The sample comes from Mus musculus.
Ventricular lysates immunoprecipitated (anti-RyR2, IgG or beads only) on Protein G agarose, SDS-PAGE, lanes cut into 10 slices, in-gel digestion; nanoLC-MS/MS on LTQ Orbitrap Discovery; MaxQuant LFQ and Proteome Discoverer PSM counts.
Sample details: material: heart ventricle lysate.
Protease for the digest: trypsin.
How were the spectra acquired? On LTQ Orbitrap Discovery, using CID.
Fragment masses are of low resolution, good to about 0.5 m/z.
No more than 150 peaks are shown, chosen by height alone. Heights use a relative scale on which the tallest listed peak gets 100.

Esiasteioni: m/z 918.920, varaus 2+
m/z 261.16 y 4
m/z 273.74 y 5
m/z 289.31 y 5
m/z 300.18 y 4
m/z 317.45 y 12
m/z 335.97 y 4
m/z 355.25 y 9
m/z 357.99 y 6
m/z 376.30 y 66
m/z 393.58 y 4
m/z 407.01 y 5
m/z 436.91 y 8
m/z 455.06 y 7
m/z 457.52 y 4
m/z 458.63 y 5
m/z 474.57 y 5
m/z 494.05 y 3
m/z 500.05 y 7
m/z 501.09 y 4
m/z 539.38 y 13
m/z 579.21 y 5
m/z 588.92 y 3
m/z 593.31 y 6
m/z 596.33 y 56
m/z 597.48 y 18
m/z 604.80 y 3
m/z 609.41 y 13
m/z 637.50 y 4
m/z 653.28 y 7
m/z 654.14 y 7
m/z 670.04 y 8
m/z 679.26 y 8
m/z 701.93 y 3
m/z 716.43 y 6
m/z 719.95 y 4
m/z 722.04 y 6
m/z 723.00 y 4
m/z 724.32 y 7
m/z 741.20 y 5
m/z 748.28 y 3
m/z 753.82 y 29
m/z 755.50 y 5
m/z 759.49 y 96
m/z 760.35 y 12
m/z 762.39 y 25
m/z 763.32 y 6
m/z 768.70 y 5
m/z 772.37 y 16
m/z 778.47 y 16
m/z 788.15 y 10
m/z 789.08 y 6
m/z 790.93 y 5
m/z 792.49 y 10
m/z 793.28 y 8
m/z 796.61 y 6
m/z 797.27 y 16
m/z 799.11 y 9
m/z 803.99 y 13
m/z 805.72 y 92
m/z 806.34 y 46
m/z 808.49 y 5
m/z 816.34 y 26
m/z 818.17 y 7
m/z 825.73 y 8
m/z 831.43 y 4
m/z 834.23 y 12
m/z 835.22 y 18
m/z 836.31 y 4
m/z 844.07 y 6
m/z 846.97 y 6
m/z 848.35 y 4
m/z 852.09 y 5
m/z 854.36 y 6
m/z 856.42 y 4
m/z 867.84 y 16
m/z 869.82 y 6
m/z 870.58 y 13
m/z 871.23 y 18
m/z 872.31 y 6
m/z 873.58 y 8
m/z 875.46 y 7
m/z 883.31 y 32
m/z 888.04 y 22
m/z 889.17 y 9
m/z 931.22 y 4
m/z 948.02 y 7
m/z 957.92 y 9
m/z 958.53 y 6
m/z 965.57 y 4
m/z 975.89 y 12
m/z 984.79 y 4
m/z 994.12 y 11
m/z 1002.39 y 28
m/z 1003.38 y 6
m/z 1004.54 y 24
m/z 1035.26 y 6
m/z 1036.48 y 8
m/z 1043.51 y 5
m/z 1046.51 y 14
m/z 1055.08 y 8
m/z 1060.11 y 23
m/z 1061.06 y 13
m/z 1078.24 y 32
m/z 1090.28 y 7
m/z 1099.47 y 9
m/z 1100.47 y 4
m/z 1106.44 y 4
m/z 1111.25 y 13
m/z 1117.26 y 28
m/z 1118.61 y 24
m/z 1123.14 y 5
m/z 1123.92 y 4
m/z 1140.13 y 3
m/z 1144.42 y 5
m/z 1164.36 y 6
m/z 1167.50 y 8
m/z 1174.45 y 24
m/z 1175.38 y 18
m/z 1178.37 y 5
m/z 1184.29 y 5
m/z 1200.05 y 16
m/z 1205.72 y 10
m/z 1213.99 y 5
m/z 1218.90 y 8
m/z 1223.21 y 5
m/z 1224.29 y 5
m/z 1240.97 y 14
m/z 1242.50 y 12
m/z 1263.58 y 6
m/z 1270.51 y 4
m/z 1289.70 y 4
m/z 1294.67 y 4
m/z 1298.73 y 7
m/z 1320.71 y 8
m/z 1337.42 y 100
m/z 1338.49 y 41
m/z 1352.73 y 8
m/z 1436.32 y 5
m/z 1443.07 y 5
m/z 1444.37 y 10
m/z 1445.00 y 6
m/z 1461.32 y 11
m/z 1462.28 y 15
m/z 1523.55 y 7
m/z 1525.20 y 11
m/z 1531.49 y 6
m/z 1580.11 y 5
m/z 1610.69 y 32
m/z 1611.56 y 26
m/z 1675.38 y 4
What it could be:
#1 LISWYD(+57.02)NEYGYSNR - likely
Ions assigned: 1337.42 -> y10, 759.49 -> y6, 805.72 -> y12^2, 376.30 -> y3, 596.33 -> y5, 1338.49 -> y10 M+1, 1078.24 -> b8, 1610.69 -> y12, 1002.39 -> y8, 1611.56 -> y12 M+1, 762.39 -> y11^2, 1174.45 -> y9, 1175.38 -> y9 M+1, 835.22 -> b6, 597.48 -> y5 M+1, 871.23 -> y7-NH3, 539.38 -> y4, 760.35 -> y6 M+1, 1523.55 -> y11, 1298.73 -> b10, 872.31 -> y7-NH3 M+1, 1003.38 -> y8 M+1, 289.31 -> y2, 836.31 -> b6 M+1